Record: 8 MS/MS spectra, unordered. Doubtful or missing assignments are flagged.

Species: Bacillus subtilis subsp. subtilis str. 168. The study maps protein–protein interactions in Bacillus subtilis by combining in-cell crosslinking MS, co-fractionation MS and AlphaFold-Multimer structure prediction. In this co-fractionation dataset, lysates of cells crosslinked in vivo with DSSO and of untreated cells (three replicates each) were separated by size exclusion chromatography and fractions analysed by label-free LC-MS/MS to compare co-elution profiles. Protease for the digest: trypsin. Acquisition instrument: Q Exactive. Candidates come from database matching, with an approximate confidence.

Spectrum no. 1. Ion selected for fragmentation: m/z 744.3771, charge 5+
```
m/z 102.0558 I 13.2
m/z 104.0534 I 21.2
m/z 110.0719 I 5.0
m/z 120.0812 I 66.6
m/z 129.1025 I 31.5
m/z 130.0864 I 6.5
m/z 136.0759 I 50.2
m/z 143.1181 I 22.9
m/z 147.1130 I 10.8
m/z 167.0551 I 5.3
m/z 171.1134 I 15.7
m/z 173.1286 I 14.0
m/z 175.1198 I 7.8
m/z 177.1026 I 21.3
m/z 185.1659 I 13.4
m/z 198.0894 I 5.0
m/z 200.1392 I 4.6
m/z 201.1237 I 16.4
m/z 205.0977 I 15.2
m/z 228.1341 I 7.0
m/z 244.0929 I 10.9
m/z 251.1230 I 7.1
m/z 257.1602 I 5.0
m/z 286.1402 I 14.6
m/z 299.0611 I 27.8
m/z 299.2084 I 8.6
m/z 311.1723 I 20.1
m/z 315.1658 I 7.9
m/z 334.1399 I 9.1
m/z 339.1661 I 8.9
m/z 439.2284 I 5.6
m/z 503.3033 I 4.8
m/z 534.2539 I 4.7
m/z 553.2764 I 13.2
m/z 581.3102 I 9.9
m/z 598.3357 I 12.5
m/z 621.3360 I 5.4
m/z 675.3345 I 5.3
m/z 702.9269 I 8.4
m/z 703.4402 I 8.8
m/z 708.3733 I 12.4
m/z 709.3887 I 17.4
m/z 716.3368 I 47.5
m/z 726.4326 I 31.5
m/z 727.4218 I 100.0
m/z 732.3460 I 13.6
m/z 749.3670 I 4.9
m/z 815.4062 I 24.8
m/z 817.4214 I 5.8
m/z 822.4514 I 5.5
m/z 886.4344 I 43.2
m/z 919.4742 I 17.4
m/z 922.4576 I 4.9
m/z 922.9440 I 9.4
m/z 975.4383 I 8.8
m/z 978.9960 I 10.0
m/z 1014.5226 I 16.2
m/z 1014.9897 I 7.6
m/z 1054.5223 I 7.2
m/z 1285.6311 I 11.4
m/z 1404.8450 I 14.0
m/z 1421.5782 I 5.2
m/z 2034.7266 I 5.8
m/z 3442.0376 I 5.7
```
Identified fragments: immonium E 102.0558, immonium M 104.0534, immonium F 120.0812, immonium Y 136.0759, y1+ 175.1198, internal GLG 228.1341, a2+ 251.1230, internal NSI 315.1658, y3+ 439.2284, y4+ 553.2764, y5+ 716.3368, b7-NH3+ 732.3460, b7+ 749.3670, y6+ 815.4062, y7+ 886.4344, b9+ 919.4742, y16++ 922.4576, y17++ 978.9960, y11+ 1285.6311
Top candidate: MFNSIGVIGLGVMGSNIALNMANKGENVAVYNYTR
Confidence in the match: probable, 90%
PTMs: none | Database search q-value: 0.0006 | Order taken from the database: M1-V7, I8-G9, L10-A18, N20-K24, G25-V28, Y33-T34

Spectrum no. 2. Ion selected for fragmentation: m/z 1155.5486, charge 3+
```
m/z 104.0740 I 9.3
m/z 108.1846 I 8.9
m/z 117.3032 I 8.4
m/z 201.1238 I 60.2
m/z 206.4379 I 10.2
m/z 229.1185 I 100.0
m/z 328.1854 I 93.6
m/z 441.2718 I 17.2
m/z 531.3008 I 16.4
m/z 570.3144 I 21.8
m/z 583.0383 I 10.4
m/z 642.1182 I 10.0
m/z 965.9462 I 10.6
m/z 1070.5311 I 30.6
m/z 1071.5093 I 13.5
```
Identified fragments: a2+ 201.1238, b2+ 229.1185, b3+ 328.1854, b4+ 441.2718, b5+ 570.3144, y17++ 965.9462, y9+ 1070.5311
Top candidate: DIVLELEEM[Oxidation]GFEIEASHHEVAPGQHEIDFK
Confidence in the match: uncertain, 60%

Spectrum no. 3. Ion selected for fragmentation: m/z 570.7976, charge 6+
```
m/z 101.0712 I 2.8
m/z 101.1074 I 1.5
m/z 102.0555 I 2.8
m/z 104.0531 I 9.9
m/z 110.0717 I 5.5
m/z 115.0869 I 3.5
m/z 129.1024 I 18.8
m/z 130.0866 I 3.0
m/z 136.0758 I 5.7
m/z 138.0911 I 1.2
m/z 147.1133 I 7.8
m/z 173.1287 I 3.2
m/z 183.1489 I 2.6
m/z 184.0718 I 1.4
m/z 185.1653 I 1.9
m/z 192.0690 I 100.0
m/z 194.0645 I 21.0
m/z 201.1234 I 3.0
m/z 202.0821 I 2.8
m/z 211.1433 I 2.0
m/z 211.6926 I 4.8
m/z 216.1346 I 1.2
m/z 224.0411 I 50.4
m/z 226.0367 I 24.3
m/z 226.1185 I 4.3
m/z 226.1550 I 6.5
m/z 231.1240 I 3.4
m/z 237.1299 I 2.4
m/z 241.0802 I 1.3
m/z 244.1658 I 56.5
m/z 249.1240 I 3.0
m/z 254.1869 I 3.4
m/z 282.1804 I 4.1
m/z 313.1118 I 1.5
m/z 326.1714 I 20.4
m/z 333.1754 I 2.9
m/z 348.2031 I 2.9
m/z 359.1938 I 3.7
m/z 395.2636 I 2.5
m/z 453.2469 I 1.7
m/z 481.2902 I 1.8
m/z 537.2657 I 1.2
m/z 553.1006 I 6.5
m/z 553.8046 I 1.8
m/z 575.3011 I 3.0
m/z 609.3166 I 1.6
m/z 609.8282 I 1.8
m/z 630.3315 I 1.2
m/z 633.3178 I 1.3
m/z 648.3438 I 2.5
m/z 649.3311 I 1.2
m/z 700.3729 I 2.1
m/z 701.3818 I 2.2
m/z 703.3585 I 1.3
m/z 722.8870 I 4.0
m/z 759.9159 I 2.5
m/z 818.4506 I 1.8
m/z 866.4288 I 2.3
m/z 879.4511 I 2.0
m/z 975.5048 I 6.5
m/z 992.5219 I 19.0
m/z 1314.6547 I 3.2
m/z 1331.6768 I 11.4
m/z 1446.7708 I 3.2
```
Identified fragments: immonium Q 101.0712, a1+ 101.1074, immonium E 102.0555, immonium M 104.0531, immonium H 110.0717, y1-H2O+ 129.1024, y1-NH3+ 130.0866, y1+ 147.1133, y2-H2O+ 226.1550, y2+ 244.1658, internal API 282.1804, internal PLD 326.1714, internal PIH 348.2031, y3+ 359.1938, internal PQGGI 453.2469, b4+ 481.2902, b11++ 609.3166, y11-H2O++ 609.8282, y17+++ 630.3315, internal PIHVSN 648.3438, y6+ 700.3729, b14++ 722.8870, y16-NH3++ 879.4511, b9-NH3+ 975.5048, b9+ 992.5219, b13-NH3+ 1314.6547, b13+ 1331.6768, y13+ 1446.7708
Top candidate: KHSKPTQANPQGGISNQEAPIHVSNVMPLDPK
Confidence in the match: probable, 90%
PTMs: none | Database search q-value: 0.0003 | Order taken from the database: K1-K4, P5-N9, P10-Q11, N16-A19, P20-V26, M27-L29

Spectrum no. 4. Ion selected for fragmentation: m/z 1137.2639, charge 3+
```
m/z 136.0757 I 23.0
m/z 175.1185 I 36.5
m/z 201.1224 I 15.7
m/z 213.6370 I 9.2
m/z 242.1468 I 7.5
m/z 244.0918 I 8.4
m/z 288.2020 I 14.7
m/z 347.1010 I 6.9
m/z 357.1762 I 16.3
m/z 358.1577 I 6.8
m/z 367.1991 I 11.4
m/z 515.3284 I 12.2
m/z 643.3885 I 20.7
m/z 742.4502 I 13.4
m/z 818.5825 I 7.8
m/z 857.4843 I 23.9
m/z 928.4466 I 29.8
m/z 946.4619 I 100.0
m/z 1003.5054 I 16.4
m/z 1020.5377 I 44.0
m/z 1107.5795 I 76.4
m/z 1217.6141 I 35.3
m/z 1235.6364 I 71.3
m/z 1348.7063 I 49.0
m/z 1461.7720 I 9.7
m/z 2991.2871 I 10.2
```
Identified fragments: immonium Y 136.0757, y1+ 175.1185, b2+ 201.1224, internal IQ 242.1468, internal NE 244.0918, y2+ 288.2020, internal NEL 357.1762, y4+ 515.3284, y5+ 643.3885, y6+ 742.4502, y7+ 857.4843, b10-H2O+ 928.4466, b10+ 946.4619, y8-NH3+ 1003.5054, y8+ 1020.5377, y9+ 1107.5795, y10-H2O+ 1217.6141, y10+ 1235.6364, y11+ 1348.7063
Top candidate: ISVQGTGM[Oxidation]GVPSISIYVNELIQSYDVQNLIR
Confidence in the match: probable, 90%
PTMs: oxidation on M8 | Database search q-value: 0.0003 | Order taken from the database: I1-S2, V3-V10, P11-L20, N28-L29

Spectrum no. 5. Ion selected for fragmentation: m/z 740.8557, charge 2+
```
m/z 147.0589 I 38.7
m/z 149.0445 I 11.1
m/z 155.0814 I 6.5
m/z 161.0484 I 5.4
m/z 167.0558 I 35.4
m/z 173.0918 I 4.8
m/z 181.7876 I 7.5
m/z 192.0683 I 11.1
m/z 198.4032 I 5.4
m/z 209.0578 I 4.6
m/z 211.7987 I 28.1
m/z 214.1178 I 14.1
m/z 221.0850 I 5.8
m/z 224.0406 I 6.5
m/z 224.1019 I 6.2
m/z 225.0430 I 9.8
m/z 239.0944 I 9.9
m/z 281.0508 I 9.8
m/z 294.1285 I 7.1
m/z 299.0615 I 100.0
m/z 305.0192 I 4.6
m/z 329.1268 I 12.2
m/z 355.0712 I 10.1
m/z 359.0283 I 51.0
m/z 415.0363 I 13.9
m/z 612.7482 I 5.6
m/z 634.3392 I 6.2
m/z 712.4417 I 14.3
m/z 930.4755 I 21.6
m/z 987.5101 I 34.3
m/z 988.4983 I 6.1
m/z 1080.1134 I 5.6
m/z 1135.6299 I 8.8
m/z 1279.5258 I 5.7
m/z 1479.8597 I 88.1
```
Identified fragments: b2-H2O+ 155.0814, b2+ 173.0918, b3-H2O+ 329.1268, y6+ 634.3392, y10+ 930.4755, y11+ 987.5101
Top candidate: ATC[+71.0371]FGPAGATGVMAR
Confidence in the match: probable, 90%

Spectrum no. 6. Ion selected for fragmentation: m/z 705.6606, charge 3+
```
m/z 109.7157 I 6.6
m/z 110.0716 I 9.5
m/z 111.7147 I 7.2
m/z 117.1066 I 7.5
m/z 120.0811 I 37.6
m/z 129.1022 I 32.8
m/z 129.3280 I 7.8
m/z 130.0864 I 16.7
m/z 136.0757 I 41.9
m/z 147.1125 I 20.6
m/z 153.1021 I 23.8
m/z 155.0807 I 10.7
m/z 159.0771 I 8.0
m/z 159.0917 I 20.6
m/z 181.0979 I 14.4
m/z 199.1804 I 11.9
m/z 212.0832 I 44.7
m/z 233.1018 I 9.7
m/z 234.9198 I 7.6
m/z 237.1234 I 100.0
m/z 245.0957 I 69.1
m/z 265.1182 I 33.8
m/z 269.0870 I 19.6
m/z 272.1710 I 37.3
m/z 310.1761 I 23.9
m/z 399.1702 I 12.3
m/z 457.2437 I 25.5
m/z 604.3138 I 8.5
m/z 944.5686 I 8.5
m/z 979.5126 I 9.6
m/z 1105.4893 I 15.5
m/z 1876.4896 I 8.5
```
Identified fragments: immonium F 120.0811, y1-H2O+ 129.1022, y1-NH3+ 130.0864, immonium Y 136.0757, y1+ 147.1125, internal PG 155.0807, internal AS 159.0771, immonium W 159.0917, a2+ 237.1234, internal PM[Oxidation] 245.0957, b2+ 265.1182, y2+ 310.1761, internal PM[Oxidation]PG 399.1702, y3+ 457.2437, y4+ 604.3138
Top candidate: TYYPM[Oxidation]PGLASNNWFFYK
Confidence in the match: probable, 85%
PTMs: oxidation on M5 | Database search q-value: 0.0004 | Order taken from the database: T1-Y2, Y3-W13

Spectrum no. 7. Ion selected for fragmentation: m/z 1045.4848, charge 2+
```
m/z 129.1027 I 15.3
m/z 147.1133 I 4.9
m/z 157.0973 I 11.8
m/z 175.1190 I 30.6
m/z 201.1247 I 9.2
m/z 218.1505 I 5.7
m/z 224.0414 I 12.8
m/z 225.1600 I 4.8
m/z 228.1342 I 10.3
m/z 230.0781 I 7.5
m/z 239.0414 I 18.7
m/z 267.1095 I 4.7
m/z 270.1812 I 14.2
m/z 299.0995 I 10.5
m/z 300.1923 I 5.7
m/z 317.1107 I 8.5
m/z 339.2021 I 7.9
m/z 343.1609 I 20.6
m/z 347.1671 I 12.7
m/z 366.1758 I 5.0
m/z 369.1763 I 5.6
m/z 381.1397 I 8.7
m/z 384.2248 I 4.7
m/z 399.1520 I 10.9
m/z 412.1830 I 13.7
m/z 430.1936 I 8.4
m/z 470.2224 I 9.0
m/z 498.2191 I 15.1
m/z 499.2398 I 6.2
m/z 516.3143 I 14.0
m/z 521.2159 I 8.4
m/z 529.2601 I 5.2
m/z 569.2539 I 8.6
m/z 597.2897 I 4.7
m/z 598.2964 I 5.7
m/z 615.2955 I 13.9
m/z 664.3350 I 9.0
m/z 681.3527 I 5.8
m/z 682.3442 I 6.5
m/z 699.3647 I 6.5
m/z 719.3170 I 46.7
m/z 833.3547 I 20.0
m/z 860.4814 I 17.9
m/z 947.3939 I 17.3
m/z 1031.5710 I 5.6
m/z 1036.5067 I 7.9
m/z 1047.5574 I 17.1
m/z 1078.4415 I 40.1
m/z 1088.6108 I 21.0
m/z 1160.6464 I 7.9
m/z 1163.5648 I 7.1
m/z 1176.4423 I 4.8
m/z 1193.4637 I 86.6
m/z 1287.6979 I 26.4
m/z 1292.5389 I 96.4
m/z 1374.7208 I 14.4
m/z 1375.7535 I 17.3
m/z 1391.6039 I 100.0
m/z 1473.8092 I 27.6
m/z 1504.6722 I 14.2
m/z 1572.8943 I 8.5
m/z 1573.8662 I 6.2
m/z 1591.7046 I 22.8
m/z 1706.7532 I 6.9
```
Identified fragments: a2+ 129.1027, b2+ 157.0973, y1+ 175.1190, internal SI 201.1247, internal LN 228.1342, internal ND 230.0781, b3+ 270.1812, internal NDS-H2O 299.0995, internal SIV 300.1923, internal NDS 317.1107, internal LND 343.1609, y3+ 347.1671, b4+ 384.2248, internal LNDS 430.1936, y4+ 521.2159, b6-NH3+ 569.2539, b7-H2O+ 681.3527, b7-NH3+ 682.3442, b7+ 699.3647, y6+ 719.3170, y7+ 833.3547, y8+ 947.3939, y9+ 1078.4415, y10-NH3+ 1176.4423, y10+ 1193.4637, y11+ 1292.5389, y12+ 1391.6039, y13+ 1504.6722, y14+ 1591.7046, y15+ 1706.7532
Top candidate: GVLNDSIVVDMNNPTC[+71.0371]GDR
Confidence in the match: probable, 90%

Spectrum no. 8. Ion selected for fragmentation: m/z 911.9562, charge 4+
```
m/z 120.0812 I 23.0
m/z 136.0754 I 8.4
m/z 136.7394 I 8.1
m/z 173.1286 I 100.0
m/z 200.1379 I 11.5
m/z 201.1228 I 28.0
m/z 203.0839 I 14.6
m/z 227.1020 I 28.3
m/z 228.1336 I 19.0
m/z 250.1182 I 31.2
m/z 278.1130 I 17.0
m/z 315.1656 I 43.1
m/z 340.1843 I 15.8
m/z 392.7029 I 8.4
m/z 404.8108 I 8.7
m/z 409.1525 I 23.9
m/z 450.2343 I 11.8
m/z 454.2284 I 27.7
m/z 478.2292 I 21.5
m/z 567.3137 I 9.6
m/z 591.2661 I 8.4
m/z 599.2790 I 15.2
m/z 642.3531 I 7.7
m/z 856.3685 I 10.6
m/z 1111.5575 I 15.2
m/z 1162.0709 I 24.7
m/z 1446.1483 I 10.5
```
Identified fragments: immonium F 120.0812, immonium Y 136.0754, a2+ 173.1286, internal IN-CO 200.1379, b2+ 201.1228, internal PE 227.1020, internal IN 228.1336, internal NY-CO 250.1182, internal NY 278.1130, b3+ 315.1656, internal PEL 340.1843, internal NYM 409.1525, a4+ 450.2343, internal PELN 454.2284, b4+ 478.2292, internal PELNI 567.3137, b5-H2O+ 591.2661, y5+ 599.2790, y20++ 1111.5575, y21++ 1162.0709
Top candidate: SINYMFPELNITANDIESSWAGLRPLIHEEGK
Confidence in the match: uncertain, 60%